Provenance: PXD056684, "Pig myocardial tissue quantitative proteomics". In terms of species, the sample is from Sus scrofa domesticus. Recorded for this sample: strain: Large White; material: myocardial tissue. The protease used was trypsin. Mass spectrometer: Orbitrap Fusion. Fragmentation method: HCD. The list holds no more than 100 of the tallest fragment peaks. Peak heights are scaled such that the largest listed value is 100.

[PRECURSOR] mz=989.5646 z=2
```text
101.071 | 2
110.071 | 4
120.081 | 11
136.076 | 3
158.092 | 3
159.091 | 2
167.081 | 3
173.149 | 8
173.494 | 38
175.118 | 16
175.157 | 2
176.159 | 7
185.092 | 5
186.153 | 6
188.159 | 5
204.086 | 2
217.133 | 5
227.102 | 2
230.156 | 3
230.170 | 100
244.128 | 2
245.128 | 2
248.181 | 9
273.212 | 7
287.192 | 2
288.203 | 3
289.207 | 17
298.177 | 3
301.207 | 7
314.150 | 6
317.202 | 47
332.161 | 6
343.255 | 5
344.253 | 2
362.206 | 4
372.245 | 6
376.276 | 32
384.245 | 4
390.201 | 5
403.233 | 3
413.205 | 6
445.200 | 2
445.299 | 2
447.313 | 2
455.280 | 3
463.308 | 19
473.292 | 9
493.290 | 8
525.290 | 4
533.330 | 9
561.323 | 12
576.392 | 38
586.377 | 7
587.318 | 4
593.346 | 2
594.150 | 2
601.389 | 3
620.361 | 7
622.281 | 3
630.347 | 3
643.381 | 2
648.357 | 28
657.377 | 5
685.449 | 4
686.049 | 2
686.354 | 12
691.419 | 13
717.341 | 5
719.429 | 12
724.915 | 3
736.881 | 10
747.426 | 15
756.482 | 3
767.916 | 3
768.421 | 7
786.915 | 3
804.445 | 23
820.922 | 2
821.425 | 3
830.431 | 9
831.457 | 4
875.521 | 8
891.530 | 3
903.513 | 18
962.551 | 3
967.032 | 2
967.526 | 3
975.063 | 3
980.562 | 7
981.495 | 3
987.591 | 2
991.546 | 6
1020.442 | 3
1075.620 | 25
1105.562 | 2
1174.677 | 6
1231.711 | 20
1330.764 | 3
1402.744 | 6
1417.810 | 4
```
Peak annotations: 376.276: y1, 463.308: y2, 576.392: y3, 691.419: y4, 891.530: y6, 1075.620: y8, 1231.711: y10, 1417.810: y12, 317.202: b1, 561.323: b3, 648.357: b4, 747.426: b5, 804.445: b6, 903.513: b7, 1402.744: b12, 445.299: y2-H2O, 657.377: y11-NH3++, 630.347: b4-H2O, 289.207: a1, 533.330: a3, 620.361: a4, 719.429: a5, 875.521: a7, 980.562: precursor-H2O++, 167.081: int SP-H2O, 185.092: int SP, 217.133: int PF-CO, 244.128: int SVG, 245.128: int PF, 298.177: int PSL, 314.150: int PFS-H2O, 332.161: int PFS, 413.205: int PSLD, 587.318: int PFSVGV, 120.081: F immonium, 230.170: intact tag
Candidate: [TMT6plex]-SPFSVGVSPSLDLSK[TMT6plex] [very high, 99%]
PTMs: a TMT 6/10/11-plex tag on the N-terminus and a TMT 6/10/11-plex tag on K15
Molecular formula: C84[13C]8H150N18[15N]2O27
Precursor mass error: -2.1 ppm
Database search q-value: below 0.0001
Source protein: Filamin A, alpha (FLNA, A0A0B8RSX6)
Residues the ladder does not order: P2-F3, S8-P9, S10-L11